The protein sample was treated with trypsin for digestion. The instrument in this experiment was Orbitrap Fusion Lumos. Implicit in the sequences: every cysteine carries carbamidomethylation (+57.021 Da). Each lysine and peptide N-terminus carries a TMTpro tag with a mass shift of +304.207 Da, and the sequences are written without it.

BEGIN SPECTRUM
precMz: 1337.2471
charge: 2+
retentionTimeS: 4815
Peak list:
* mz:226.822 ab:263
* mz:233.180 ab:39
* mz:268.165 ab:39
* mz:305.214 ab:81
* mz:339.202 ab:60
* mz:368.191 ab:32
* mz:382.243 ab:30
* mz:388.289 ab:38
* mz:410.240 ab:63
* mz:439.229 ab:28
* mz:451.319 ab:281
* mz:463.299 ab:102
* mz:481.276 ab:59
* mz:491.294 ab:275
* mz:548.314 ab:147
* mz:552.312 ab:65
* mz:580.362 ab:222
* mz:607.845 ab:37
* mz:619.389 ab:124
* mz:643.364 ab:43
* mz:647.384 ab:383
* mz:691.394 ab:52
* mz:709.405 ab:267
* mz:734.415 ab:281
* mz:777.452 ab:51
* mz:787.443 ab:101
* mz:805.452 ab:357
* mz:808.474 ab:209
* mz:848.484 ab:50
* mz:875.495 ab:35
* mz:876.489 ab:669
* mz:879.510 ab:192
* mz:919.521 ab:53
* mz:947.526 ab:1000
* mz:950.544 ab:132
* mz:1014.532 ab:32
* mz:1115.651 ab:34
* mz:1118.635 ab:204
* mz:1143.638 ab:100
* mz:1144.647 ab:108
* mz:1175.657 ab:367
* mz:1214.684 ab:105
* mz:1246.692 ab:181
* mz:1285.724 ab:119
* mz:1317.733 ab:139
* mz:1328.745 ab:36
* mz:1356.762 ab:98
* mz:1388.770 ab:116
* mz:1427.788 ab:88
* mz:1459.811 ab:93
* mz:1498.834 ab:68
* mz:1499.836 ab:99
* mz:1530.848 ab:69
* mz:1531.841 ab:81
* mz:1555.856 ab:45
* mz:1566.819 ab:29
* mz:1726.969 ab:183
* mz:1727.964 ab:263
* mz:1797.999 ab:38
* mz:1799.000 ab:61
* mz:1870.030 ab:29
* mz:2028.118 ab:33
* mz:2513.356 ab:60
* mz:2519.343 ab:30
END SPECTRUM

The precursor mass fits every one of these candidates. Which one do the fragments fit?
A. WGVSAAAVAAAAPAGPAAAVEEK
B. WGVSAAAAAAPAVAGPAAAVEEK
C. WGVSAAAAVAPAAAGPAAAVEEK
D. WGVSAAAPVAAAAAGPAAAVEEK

Choice D (WGVSAAAPVAAAAAGPAAAVEEK).

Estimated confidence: 99%
Identified fragments:
y(1)	451.319
y(2)	580.362
y(3)	709.405
y(4)	808.474
y(5)	879.510
y(6)	950.544
y(8)	1118.635
y(9)	1175.657
y(10)	1246.692
y(11)	1317.733
y(12)	1388.770
y(13)	1459.811
y(14)	1530.848
y(16)	1726.969
y(17)	1797.999
b(1)	491.294
b(2)	548.314
b(3)	647.384
b(4)	734.415
b(5)	805.452
b(6)	876.489
b(7)	947.526
b(9)	1143.638
b(10)	1214.684
b(11)	1285.724
b(12)	1356.762
b(13)	1427.788
b(14)	1498.834
b(15)	1555.856
y(3)-H2O	691.394
b(5)-H2O	787.443
a(1)	463.299
a(3)	619.389
a(9)	1115.651
internal APV	268.165
internal AAPV	339.202
internal PVAAA	410.240
internal PVAAAA	481.276
tag ion	305.214
b(9) M+1	1144.647
b(14) M+1	1499.836
y(14) M+1	1531.841
y(16) M+1	1727.964
y(17) M+1	1799.000